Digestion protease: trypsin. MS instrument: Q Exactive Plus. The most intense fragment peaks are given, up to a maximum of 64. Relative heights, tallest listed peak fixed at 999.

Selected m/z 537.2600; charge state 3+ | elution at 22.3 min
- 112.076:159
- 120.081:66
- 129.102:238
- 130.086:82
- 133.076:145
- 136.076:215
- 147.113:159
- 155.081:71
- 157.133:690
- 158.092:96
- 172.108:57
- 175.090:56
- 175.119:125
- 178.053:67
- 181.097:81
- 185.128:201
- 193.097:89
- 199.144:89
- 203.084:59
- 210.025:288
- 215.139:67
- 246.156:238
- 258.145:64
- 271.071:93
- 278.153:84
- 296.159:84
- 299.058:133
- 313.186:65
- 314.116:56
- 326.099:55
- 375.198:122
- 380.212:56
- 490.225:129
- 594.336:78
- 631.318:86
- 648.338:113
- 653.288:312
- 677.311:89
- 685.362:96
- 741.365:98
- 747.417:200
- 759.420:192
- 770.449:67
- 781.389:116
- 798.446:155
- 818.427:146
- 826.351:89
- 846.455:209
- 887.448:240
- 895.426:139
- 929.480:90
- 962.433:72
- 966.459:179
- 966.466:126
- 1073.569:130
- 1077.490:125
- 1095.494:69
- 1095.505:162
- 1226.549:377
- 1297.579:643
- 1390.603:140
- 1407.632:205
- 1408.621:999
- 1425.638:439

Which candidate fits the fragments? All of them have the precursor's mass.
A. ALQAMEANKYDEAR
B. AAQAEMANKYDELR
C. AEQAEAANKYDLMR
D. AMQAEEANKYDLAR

A, which is ALQAMEANKYDEAR.

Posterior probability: 0.99
What each peak is: y12-NH3 at 1408.621, a2 at 157.133, y11 at 1297.579, y12 at 1425.638, y10 at 1226.549, y5 at 653.288, y2 at 246.156, imm(Y) at 136.076, y12-H2O at 1407.632, b2 at 185.128, y9 at 1095.505, y7 at 895.426, y4 at 490.225, y8 at 966.466, y1 at 175.119, y9-H2O at 1077.490, y3 at 375.198, y6 at 781.389, y1-NH3 at 158.092, b3-NH3 at 296.159, b3 at 313.186, internal AM at 203.084, internal AM-CO at 175.090